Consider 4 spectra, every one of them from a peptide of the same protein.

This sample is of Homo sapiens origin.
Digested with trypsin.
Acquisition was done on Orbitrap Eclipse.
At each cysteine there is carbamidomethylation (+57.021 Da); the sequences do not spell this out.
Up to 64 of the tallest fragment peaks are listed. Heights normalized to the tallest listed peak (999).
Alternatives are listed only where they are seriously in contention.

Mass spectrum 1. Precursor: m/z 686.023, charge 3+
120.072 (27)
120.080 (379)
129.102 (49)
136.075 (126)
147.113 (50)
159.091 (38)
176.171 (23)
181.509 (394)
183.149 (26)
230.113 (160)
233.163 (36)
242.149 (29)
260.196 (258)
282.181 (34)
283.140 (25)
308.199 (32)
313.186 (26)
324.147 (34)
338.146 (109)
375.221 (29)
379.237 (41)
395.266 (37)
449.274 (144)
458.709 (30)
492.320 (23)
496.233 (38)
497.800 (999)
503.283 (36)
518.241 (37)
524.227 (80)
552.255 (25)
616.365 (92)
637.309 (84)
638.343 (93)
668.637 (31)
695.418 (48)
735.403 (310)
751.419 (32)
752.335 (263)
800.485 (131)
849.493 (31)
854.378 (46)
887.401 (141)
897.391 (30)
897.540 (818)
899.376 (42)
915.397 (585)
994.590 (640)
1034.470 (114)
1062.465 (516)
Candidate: AEHWLDYFPPLAIQDLK
Est. probability: 99%
Alternative assignments: nothing close
Matched peaks:
120.072 (27) "?"
120.080 (379) "immonium F"
129.102 (49) "y1-H2O"
136.075 (126) "immonium Y"
147.113 (50) "y1"
159.091 (38) "immonium W"
176.171 (23) "?"
181.509 (394) "?"
183.149 (26) "?"
230.113 (160) "?"
233.163 (36) "?"
242.149 (29) "int IQ"
260.196 (258) "y2"
282.181 (34) "int PLA"
283.140 (25) "?"
308.199 (32) "int PPL"
313.186 (26) "int AIQ"
324.147 (34) "int HW"
338.146 (109) "b3"
375.221 (29) "y3"
379.237 (41) "int PPLA"
395.266 (37) "int PLAI"
449.274 (144) "y8(2+)"
458.709 (30) "?"
492.320 (23) "int PPLAI"
496.233 (38) "a4"
497.800 (999) "y9(2+)"
503.283 (36) "y4"
518.241 (37) "?"
524.227 (80) "b4"
552.255 (25) "int HWLD"
616.365 (92) "y5"
637.309 (84) "b5"
638.343 (93) "?"
668.637 (31) "?"
695.418 (48) "?"
735.403 (310) "?"
751.419 (32) "?"
752.335 (263) "b6"
800.485 (131) "y7"
849.493 (31) "?"
854.378 (46) "?"
887.401 (141) "a7"
897.391 (30) "b7-H2O"
897.540 (818) "y8"
899.376 (42) "?"
915.397 (585) "b7"
994.590 (640) "y9"
1034.470 (114) "a8"
1062.465 (516) "b8"

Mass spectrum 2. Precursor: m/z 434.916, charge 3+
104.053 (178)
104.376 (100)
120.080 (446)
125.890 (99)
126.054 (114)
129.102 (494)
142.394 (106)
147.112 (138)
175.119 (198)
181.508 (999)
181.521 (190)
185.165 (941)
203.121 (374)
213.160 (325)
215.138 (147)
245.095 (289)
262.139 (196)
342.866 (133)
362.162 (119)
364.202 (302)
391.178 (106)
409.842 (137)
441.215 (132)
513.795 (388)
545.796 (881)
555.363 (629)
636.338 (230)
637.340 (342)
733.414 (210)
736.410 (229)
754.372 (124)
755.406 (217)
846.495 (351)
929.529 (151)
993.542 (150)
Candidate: VLPM(+15.99)LTIKEDK
Est. probability: 99%
Alternative assignments: nothing close
Matched peaks:
104.053 (178) "immonium M"
104.376 (100) "?"
120.080 (446) "?"
125.890 (99) "?"
126.054 (114) "?"
129.102 (494) "y1-H2O"
142.394 (106) "?"
147.112 (138) "y1"
175.119 (198) "?"
181.508 (999) "?"
181.521 (190) "?"
185.165 (941) "a2"
203.121 (374) "?"
213.160 (325) "b2"
215.138 (147) "?"
245.095 (289) "?"
262.139 (196) "y2"
342.866 (133) "?"
362.162 (119) "?"
364.202 (302) "y9(3+)"
391.178 (106) "y3"
409.842 (137) "?"
441.215 (132) "?"
513.795 (388) "y9-CH4SO(2+)"
545.796 (881) "y9(2+)"
555.363 (629) "?"
636.338 (230) "?"
637.340 (342) "?"
733.414 (210) "y6"
736.410 (229) "?"
754.372 (124) "?"
755.406 (217) "?"
846.495 (351) "y7"
929.529 (151) "y8-CH4SO"
993.542 (150) "y8"

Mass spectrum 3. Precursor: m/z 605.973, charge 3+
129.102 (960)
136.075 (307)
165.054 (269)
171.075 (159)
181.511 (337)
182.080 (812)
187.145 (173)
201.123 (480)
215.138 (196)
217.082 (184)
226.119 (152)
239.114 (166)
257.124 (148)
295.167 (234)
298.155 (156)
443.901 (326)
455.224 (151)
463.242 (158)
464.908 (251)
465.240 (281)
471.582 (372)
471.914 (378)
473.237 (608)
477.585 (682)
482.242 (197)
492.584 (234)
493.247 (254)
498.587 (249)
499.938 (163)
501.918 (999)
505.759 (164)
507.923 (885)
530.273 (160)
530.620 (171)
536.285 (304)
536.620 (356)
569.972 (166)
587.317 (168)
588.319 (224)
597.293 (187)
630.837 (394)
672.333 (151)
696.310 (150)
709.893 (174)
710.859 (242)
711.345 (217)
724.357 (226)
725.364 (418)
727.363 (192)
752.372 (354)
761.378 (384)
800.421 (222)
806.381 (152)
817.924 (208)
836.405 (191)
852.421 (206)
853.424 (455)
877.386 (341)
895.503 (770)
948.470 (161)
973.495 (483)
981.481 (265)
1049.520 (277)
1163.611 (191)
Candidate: TDKQPLQKPSHCTIY
Est. probability: 99%
Alternative assignments: nothing close
Matched peaks:
129.102 (960) "?"
136.075 (307) "immonium Y"
165.054 (269) "?"
171.075 (159) "?"
181.511 (337) "?"
182.080 (812) "y1"
187.145 (173) "?"
201.123 (480) "?"
215.138 (196) "?"
217.082 (184) "b2"
226.119 (152) "?"
239.114 (166) "?"
257.124 (148) "?"
295.167 (234) "y2"
298.155 (156) "?"
443.901 (326) "?"
455.224 (151) "b4-H2O"
463.242 (158) "?"
464.908 (251) "?"
465.240 (281) "?"
471.582 (372) "?"
471.914 (378) "?"
473.237 (608) "b4"
477.585 (682) "?"
482.242 (197) "?"
492.584 (234) "?"
493.247 (254) "?"
498.587 (249) "?"
499.938 (163) "?"
501.918 (999) "?"
505.759 (164) "?"
507.923 (885) "?"
530.273 (160) "?"
530.620 (171) "?"
536.285 (304) "?"
536.620 (356) "?"
569.972 (166) "?"
587.317 (168) "?"
588.319 (224) "?"
597.293 (187) "?"
630.837 (394) "b11(2+)"
672.333 (151) "y11(2+)"
696.310 (150) "?"
709.893 (174) "?"
710.859 (242) "b12(2+)"
711.345 (217) "?"
724.357 (226) "?"
725.364 (418) "?"
727.363 (192) "y12-H2O(2+)"
752.372 (354) "b13-H2O(2+)"
761.378 (384) "b13(2+)"
800.421 (222) "y13(2+)"
806.381 (152) "?"
817.924 (208) "b14(2+)"
836.405 (191) "?"
852.421 (206) "?"
853.424 (455) "?"
877.386 (341) "y7"
895.503 (770) "?"
948.470 (161) "?"
973.495 (483) "?"
981.481 (265) "?"
1049.520 (277) "?"
1163.611 (191) "?"

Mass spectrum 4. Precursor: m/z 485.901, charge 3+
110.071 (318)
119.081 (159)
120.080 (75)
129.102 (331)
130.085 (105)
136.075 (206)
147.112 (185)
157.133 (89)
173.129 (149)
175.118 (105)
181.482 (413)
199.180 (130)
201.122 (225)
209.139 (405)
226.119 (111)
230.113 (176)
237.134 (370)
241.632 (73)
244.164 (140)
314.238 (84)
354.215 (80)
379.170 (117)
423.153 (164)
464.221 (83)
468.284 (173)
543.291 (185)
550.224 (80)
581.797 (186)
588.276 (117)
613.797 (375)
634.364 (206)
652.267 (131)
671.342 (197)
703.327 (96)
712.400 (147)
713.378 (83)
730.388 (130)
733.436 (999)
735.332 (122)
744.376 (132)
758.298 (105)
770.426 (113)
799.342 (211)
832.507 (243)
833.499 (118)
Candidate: TQAIDKFSADGM(+15.99)R
Est. probability: 99%
Alternative assignments: nothing close
Matched peaks:
110.071 (318) "?"
119.081 (159) "?"
120.080 (75) "immonium F"
129.102 (331) "?"
130.085 (105) "?"
136.075 (206) "?"
147.112 (185) "?"
157.133 (89) "?"
173.129 (149) "?"
175.118 (105) "y1"
181.482 (413) "?"
199.180 (130) "?"
201.122 (225) "?"
209.139 (405) "?"
226.119 (111) "?"
230.113 (176) "b2"
237.134 (370) "?"
241.632 (73) "?"
244.164 (140) "?"
314.238 (84) "?"
354.215 (80) "?"
379.170 (117) "y3"
423.153 (164) "?"
464.221 (83) "y8(2+)"
468.284 (173) "?"
543.291 (185) "?"
550.224 (80) "?"
581.797 (186) "y11-CH4SO(2+)"
588.276 (117) "?"
613.797 (375) "y11(2+)"
634.364 (206) "?"
652.267 (131) "y6"
671.342 (197) "?"
703.327 (96) "?"
712.400 (147) "?"
713.378 (83) "?"
730.388 (130) "?"
733.436 (999) "?"
735.332 (122) "?"
744.376 (132) "?"
758.298 (105) "?"
770.426 (113) "?"
799.342 (211) "y7"
832.507 (243) "?"
833.499 (118) "?"

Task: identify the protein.
Leucine--tRNA ligase, cytoplasmic (LARS1, Q9P2J5).

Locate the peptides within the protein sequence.
AEHWLDYFPPLAIQDLK (177-193), VLPMLTIKEDK (374-384), TQAIDKFSADGMR (728-740), TDKQPLQKPSHCTIY (925-939).

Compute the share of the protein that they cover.
The peptides cover 56 of the 1176 residues, i.e. 5%.